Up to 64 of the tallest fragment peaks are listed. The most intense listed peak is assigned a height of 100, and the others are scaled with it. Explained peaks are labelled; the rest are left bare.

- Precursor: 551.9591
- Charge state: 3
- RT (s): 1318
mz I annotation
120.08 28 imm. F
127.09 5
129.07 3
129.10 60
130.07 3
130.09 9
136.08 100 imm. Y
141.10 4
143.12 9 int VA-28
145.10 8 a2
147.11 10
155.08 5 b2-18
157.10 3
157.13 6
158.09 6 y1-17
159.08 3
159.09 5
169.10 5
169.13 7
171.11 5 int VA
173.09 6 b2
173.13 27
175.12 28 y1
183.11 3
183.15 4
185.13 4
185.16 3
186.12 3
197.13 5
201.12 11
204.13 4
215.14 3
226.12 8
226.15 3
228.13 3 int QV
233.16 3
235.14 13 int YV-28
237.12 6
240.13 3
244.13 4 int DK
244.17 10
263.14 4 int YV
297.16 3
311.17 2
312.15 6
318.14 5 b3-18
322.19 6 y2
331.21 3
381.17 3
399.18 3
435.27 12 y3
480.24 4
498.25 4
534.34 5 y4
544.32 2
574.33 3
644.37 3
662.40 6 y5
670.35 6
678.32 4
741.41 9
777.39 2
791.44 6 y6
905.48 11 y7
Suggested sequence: ATYVADKNEQVIFR (0.99)
Elemental formula: C74H116N20O23
Theoretical neutral mass: 1652.8522 Da
Precursor mass error: +2.0 ppm
Backbone bonds with an ion: 8 of 13
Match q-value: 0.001

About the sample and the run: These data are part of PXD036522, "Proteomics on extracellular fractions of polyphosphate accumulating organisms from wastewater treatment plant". Sample conditions: organism: polyphosphate accumulating organism enrichment (Ca. Accumulibacter, Dechloromonas); material: extracellular polymeric substances of enrichment biomass; treatment: 13C-acetate labelling; medium: mineral medium with acetate and yeast extract; setting: anaerobic-aerobic sequencing batch reactor, end of aerobic phase; extract: alkaline EPS extraction (0.1 M NaOH, 80 °C). Digestion enzyme: trypsin. Fragmentation was carried out by HCD, with Q Exactive as the instrument.